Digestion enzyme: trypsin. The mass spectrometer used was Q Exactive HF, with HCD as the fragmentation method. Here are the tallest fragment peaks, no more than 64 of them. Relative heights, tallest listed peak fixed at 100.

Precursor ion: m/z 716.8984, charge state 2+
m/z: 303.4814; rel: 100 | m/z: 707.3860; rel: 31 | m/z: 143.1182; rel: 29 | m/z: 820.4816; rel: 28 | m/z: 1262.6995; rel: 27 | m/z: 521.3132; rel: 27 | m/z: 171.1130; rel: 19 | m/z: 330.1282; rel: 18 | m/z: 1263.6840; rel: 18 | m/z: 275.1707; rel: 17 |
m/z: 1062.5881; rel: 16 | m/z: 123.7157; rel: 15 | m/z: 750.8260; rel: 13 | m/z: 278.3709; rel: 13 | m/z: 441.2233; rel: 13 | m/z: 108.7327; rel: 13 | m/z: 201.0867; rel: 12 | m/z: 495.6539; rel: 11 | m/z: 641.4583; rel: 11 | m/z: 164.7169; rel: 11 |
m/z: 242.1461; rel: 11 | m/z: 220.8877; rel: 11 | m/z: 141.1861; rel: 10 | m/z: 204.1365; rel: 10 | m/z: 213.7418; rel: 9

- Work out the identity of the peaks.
  143.1182 [a2]; 171.1130 [b2]; 201.0867 [int. AE]; 204.1365 [y2]; 242.1461 [b3]; 275.1707 [y3]; 330.1282 [int. AEE]; 521.3132 [y5]; 707.3860 [y6]; 820.4816 [y7]; 1062.5881 [y9]; 1262.6995 [y11]

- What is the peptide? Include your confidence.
  AVAEELLWFVAGK (confidence 0.99)

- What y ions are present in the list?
  y2, y3, y5, y6, y7, y9 and y11.

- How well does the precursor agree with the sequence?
  Against the calculated m/z of 716.8954, the error is +4.2 ppm.

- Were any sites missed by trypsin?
  The peptide contains none.